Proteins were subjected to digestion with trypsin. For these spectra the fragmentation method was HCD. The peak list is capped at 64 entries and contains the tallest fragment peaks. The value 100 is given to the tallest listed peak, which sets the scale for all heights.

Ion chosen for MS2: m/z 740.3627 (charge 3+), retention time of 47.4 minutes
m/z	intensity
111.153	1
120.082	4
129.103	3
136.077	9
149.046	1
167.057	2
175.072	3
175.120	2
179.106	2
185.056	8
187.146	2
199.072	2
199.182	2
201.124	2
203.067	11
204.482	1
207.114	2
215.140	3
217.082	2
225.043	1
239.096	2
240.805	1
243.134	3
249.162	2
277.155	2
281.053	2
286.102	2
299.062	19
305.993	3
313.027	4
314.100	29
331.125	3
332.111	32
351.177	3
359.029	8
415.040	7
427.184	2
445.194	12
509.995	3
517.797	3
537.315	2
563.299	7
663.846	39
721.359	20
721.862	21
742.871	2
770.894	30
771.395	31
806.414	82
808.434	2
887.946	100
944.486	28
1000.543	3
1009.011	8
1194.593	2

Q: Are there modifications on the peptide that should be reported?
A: Yes (deamidation on Q3).

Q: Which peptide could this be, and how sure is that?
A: DSQ[Deamidated]LYAVDYETLTRPFSGR
Confidence in the match: confident, 99%
Alternatives: none close

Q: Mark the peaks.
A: 175.120 -> y1, 563.299 -> y5, 517.797 -> y9++, 663.846 -> y11++, 721.359 -> y12++, 770.894 -> y13++, 806.414 -> y14++, 887.946 -> y15++, 944.486 -> y16++, 1009.011 -> y17++, 203.067 -> b2, 332.111 -> b3, 445.194 -> b4, 185.056 -> b2-H2O, 314.100 -> b3-H2O, 427.184 -> b4-H2O, 175.072 -> a2, 187.146 -> internal TL-CO, 199.072 -> internal SQ[Deamidated]-H2O, 215.140 -> internal TL, 217.082 -> internal SQ[Deamidated], 243.134 -> internal Q[Deamidated]L, 249.162 -> internal LY-CO, 277.155 -> internal LY, 120.082 -> Imm-F, 136.077 -> Imm-Y, 721.862 -> y12++ M+1, 771.395 -> y13++ M+1

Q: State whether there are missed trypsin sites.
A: No.

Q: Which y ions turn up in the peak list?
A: y1, y5, y9, y11, y12, y13, y14, y15, y16 and y17.